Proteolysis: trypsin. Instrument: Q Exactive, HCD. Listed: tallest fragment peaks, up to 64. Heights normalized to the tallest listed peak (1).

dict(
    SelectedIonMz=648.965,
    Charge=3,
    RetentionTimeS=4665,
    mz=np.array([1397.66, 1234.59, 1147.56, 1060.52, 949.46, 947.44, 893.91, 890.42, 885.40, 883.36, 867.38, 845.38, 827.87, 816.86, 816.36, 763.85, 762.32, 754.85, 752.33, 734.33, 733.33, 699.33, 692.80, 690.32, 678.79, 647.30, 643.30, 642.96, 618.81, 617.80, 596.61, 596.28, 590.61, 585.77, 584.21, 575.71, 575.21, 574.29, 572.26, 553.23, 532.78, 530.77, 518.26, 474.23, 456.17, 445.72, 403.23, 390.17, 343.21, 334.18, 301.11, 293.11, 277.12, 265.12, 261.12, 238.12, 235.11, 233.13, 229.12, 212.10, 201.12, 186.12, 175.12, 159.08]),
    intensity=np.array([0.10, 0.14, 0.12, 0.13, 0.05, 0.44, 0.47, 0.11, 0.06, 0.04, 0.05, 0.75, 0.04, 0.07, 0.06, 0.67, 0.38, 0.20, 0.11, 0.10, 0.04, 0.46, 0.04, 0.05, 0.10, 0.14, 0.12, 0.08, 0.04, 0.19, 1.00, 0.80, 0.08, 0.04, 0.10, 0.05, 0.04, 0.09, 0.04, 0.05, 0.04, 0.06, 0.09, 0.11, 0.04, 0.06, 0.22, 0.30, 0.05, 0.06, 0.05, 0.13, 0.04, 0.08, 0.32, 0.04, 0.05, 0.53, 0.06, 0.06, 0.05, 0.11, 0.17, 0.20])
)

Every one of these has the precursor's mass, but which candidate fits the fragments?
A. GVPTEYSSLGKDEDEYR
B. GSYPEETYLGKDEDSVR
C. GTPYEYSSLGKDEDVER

Best fit: C
Matched b and y ions stand at 5 for A, 1 for B and 21 for C.

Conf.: confident
Peaks accounted for: b2+ (159.08) | y1+ (175.12) | internal GK (186.12) | internal SL (201.12) | internal VE (229.12) | internal PY-CO (233.13) | b3-H2O+ (238.12) | internal PY (261.12) | internal YE-CO (265.12) | internal YE (293.11) | internal PYE (390.17) | y3+ (403.23) | y7++ (445.72) | y8++ (474.23) | y4+ (518.26) | y9++ (530.77) | y10++ (574.29) | y15+++ (596.28) | y15+++ isotope (596.61) | y11++ (617.80) | p-H2O+++ (642.96) | p-NH3+++ (643.30) | y5+ (647.30) | y12-H2O++ (690.32) | y12++ (699.33) | y13-H2O++ (754.85) | y6+ (762.32) | y13++ (763.85) | y14++ (845.38) | y15-NH3++ (885.40) | y7+ (890.42) | y15++ (893.91) | y8+ (947.44) | y9+ (1060.52) | y10+ (1147.56) | y11+ (1234.59) | y12+ (1397.66)